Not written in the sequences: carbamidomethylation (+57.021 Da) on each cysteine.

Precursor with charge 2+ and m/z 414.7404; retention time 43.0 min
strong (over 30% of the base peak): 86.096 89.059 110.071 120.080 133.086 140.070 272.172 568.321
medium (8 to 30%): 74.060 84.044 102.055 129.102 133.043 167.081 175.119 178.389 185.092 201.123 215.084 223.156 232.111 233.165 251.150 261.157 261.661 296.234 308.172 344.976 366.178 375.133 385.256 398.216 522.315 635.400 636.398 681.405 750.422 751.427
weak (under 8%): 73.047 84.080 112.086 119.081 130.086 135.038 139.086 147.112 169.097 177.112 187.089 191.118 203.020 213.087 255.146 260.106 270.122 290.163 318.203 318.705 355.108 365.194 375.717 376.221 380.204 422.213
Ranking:
- FLGIHGGK (prob. 70%)
Neutral mass: 827.466 Da
Fragment matches:
  120.080 Imm-F
  86.096 Imm-L/I
  110.071 Imm-H
  568.321 b(5)
  233.165 a(2)
  398.216 y(4)
  261.157 b(2)
  129.102 y(1)-H2O
  681.405 y(7)
  308.172 int(GIH)
  380.204 y(4)-H2O
  84.080 Imm-K-NH3
  365.194 int(GIHG)
  130.086 y(1)-NH3
  147.112 y(1)

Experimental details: Source organism: Homo sapiens. Conditions of this sample: material: facial skin (microdermabrasion sample). The protease here was trypsin. Instrument and fragmentation method: Orbitrap Fusion Lumos, HCD.